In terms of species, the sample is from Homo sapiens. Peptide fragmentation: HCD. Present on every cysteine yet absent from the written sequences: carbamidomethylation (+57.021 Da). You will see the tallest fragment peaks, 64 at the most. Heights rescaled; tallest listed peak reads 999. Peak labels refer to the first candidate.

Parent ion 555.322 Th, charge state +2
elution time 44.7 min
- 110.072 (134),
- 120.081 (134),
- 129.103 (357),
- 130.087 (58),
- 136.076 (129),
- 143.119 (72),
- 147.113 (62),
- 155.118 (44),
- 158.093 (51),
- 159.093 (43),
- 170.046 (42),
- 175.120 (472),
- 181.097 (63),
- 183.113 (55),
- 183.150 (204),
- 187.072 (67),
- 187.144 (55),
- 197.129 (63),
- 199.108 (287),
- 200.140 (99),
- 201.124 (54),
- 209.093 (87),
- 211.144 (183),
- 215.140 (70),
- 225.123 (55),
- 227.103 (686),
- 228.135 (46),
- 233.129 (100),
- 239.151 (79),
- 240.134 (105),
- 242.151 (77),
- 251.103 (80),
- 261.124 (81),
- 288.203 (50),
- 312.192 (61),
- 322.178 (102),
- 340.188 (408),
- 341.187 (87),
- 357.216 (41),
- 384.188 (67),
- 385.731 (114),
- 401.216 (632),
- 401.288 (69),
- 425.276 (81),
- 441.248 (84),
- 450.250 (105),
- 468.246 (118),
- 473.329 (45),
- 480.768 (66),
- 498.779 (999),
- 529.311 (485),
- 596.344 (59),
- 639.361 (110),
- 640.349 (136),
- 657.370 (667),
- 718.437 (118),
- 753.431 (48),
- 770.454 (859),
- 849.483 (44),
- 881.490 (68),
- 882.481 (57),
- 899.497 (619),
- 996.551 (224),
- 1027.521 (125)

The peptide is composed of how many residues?
9 residues.

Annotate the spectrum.
175.120 y1+ +R; 401.216 y3+ +PE; 529.311 y4+ +K; 657.370 y5+ +Q; 770.454 y6+ +I; 385.731 y6++; 899.497 y7+ +E; 450.250 y7++; 996.551 y8+ +P; 498.779 y8++; 211.144 b2+ +LP; 340.188 b3+ +E; 158.093 y1-NH3+; 384.188 y3-NH3+; 639.361 y5-H2O+; 640.349 y5-NH3+; 753.431 y6-NH3+; 881.490 y7-H2O+; 441.248 y7-H2O++; 322.178 b3-H2O+; 183.150 a2+; 312.192 a3+; 199.108 int(PE-CO); 209.093 int(PE-H2O); 227.103 int(PE); 242.151 int(IQ); 468.246 int(PEIQ); 596.344 int(PEIQK)

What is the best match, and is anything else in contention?
LPEIQKPER
Confidence: confident, 99%